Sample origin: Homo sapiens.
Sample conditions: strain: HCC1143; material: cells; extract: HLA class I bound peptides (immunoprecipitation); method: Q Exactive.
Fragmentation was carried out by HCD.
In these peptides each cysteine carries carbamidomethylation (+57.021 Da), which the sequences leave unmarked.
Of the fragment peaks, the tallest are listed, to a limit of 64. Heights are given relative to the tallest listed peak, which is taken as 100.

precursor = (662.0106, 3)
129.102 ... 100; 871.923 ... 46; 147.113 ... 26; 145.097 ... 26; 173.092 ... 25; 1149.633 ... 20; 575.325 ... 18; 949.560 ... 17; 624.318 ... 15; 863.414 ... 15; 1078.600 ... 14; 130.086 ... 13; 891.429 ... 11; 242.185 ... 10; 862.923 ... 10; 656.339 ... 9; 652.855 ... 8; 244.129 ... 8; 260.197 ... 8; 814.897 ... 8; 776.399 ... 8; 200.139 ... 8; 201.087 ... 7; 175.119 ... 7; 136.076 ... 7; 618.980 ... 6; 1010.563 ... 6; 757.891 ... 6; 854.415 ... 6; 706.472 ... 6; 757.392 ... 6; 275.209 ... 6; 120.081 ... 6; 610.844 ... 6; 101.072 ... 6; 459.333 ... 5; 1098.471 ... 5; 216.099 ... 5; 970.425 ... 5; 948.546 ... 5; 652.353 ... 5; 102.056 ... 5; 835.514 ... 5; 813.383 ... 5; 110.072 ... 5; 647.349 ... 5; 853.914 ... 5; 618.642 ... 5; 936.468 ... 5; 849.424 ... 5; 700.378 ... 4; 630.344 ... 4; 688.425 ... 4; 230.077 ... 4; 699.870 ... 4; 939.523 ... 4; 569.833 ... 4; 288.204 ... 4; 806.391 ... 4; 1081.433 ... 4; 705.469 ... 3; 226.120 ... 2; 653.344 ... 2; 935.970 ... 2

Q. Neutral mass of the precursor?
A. 1983.010 Da, calculated as (m/z − 1.00728) × 3.

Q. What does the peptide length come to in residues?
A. Residues: 17.

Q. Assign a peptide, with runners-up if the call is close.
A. LKNDDMEKANHIESVIK (99%)

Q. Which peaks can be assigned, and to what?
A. y1-H2O 129.102, y15++ 871.923, y1 147.113, y16+++ 624.318, y15-NH3++ 863.414, y1-NH3 130.086, b2 242.185, b15++ 862.923, precursor-NH3+++ 656.339, y2 260.197, y14++ 814.897, y9 1010.563, y13++ M+1 757.891, b15-NH3++ 854.415, y13++ 757.392, imm(E) 102.056, b14++ 813.383, imm(H) 110.072, b15-H2O++ 853.914, y16++ M+1 936.468, y12++ M+1 700.378, y6 688.425, y12++ 699.870, y8 939.523, y10++ 569.833, y14-NH3++ 806.391, y16++ 935.970